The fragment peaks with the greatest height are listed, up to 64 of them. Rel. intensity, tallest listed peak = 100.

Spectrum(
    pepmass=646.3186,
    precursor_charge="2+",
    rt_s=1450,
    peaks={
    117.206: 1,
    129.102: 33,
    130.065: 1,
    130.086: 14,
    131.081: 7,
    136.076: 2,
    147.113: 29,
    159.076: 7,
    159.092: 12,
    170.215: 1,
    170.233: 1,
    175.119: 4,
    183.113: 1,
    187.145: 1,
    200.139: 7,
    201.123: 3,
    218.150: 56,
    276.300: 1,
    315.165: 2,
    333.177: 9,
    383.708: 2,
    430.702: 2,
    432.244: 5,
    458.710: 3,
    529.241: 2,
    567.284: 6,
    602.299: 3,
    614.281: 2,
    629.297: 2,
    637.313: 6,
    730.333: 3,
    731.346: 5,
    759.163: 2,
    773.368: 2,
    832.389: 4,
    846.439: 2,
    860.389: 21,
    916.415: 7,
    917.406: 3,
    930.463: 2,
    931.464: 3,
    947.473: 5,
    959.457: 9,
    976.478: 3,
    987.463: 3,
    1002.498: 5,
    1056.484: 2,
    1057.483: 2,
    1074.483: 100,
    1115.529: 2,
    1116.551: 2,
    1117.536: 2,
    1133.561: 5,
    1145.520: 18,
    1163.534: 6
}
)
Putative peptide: SAWTREEVDAK
Assignment confidence: 99%
Modified residues: none; Monoisotopic mass: 1290.6204 Da; Precursor mass error: +1.7 ppm; Share of listed intensity explained: 85%; Backbone bonds with an ion: 9 of 10; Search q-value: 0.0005; Measured neutral mass: 1290.623 Da
Fragment assignments: {"129.102": "y1-H2O", "130.086": "y1-NH3", "131.081": "a2", "147.113": "y1", "159.076": "b2", "159.092": "Imm-W", "200.139": "y2-H2O", "201.123": "y2-NH3", "218.150": "y2", "315.165": "y3-H2O", "333.177": "y3", "430.702": "b7^2", "432.244": "y4", "567.284": "y9^2", "602.299": "b5", "637.313": "precursor-H2O^2", "731.346": "b6", "832.389": "a7", "846.439": "y7", "860.389": "b7", "931.464": "a8", "947.473": "y8", "959.457": "b8", "1056.484": "b9-H2O", "1057.483": "b9-H2O iso1", "1074.483": "b9", "1133.561": "y9", "1145.520": "b10"}

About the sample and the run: enzyme=trypsin. For these measurements the instrument was Orbitrap Fusion Lumos.